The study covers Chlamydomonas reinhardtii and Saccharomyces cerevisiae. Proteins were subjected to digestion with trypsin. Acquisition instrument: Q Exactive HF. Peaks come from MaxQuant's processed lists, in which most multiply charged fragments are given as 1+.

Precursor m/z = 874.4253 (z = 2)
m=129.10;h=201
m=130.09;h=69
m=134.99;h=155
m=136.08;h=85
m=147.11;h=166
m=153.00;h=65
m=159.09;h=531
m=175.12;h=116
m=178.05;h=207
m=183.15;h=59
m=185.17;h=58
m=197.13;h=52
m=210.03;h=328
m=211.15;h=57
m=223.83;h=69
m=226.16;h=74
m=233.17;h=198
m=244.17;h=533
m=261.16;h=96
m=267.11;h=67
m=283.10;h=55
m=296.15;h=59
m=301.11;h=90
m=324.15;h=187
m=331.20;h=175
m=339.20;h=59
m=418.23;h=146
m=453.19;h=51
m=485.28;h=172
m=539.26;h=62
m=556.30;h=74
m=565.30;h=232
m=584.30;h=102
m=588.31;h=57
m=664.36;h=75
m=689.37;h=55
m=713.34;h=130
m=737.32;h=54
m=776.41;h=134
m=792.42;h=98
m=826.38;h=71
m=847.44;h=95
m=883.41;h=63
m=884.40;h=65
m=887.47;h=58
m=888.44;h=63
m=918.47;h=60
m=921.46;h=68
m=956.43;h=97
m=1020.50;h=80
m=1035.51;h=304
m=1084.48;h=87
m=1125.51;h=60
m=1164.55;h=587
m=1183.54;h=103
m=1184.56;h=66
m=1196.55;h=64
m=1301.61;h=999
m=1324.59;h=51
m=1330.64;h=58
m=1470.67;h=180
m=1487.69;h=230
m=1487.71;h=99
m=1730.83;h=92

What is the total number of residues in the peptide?
14 amino acid residues.

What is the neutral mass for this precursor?
Evaluating 2 × (m/z − 1.00728) gives 1746.836 Da.

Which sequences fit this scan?
FLWHENEQVFSSPK, 0.99

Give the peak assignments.
y1-H2O at 129.10, y1-NH3 at 130.09, y1 at 147.11, W immonium at 159.09, y2-H2O at 226.16, a2 at 233.17, y2 at 244.17, b2 at 261.16, internal-HE at 267.11, internal-WH-CO at 296.15, internal-WH at 324.15, y3 at 331.20, y4 at 418.23, internal-WHE at 453.19, a4 at 556.30, y5 at 565.30, b4 at 584.30, y6 at 664.36, b5 at 713.34, y7 at 792.42, y8 at 921.46, b7 at 956.43, y9 at 1035.51, b8 at 1084.48, y10 at 1164.55, b9 at 1183.54, y11 at 1301.61, b10 at 1330.64, y12-NH3 at 1470.67, y12 at 1487.69

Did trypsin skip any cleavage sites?
The peptide contains none.

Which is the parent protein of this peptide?
Endoplasmic reticulum transmembrane helix translocase (SPF1, P39986, Saccharomyces cerevisiae), residues 135 to 148.

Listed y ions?
y1, y2, y3, y4, y5, y6, y7, y8, y9, y10, y11 and y12.

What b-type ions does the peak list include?
b2, b4, b5, b7, b8, b9 and b10.